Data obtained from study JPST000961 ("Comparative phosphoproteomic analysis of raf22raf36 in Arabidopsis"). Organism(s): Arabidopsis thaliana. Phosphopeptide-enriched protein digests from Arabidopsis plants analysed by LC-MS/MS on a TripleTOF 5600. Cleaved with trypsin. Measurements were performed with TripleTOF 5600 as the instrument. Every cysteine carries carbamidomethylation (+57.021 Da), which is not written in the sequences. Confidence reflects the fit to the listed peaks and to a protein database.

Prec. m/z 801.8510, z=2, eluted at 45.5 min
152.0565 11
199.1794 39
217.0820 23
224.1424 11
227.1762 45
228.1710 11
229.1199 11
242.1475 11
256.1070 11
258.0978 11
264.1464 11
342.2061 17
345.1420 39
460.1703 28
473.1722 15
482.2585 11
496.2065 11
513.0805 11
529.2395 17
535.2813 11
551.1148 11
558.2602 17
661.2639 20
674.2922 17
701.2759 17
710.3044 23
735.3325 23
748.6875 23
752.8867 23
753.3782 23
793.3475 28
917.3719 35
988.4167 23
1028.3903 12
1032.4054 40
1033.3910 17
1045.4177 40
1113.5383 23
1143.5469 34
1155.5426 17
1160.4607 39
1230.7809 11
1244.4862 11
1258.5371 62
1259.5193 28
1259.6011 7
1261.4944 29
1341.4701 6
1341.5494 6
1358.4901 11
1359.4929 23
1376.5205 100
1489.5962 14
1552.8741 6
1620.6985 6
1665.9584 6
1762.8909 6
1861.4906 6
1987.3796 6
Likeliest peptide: LIDTDGDYHIDPND
Conf.: secure
Monoisotopic mass: 1601.6845 Da; Backbone bonds with an ion: 10 of 13; Observed mass: 1601.687 Da; Cleavage: one end was not made by the enzyme; Residues the ladder does not order: D7-Y8, H9-I10, P12-N13
Fragment assignments: 199.1794: a2; 217.0820: int. DT; 227.1762: b2; 229.1199: int. ID; 342.2061: b3; 345.1420: y3; 460.1703: y4; 529.2395: int. DYHI; 710.3044: y6; 735.3325: b13++; 793.3475: precursor-NH3++; 988.4167: y8; 1028.3903: y9-NH3; 1045.4177: y9; 1143.5469: b10; 1160.4607: y10; 1244.4862: y11-NH3; 1258.5371: b11; 1261.4944: y11; 1358.4901: y12-H2O; 1359.4929: y12-NH3; 1376.5205: y12; 1489.5962: y13